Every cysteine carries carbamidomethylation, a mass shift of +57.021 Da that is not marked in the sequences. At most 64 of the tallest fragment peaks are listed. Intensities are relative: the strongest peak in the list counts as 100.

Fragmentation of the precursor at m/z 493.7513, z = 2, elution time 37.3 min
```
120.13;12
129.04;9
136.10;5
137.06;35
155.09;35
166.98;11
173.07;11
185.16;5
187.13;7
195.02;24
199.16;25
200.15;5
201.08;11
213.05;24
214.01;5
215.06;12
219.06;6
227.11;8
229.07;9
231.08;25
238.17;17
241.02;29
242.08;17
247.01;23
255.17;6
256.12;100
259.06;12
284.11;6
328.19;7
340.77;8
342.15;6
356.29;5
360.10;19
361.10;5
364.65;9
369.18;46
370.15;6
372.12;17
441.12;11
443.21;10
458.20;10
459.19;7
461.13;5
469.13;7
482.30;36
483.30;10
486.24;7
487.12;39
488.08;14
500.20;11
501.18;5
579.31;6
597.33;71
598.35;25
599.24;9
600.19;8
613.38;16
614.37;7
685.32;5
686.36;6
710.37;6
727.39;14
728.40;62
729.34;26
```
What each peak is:
y1+ 155.09
y2+ 256.12
y3+ 369.18
y4+ 482.30
y5+ 597.33
y6+ 728.40
y6++ 364.65
b2+ 259.06
y1-H2O+ 137.06
y2-H2O+ 238.17
y5-H2O+ 579.31
y6-H2O+ 710.37
b2-H2O+ 241.02
b3-H2O+ 372.12
b4-H2O+ 487.12
a2+ 231.08
y3+ 13C 370.15
y4+ 13C 483.30
b4-H2O+ 13C 488.08
y5+ 13C 598.35
y6+ 13C 729.34
Proposed peptide: EEMDLITK[+8.0142] (confidence 0.99)
Modified residues: a heavy SILAC label on K8
Elemental formula: C35[13C]6H71N7[15N]2O16S
Error: -0.1 ppm
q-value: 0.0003
Taxon: Saccharomyces cerevisiae
Precursor neutral mass: 985.488 Da
Residues whose order the peaks leave open: none

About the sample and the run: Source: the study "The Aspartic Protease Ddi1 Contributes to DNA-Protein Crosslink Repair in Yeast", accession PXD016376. This sample is of Saccharomyces cerevisiae origin. Conditions of this sample: material: chromatin fraction. The enzyme used for digestion was trypsin. MS instrument: Orbitrap Fusion | fragmentation: HCD. Fragment tolerance: 0.5 m/z.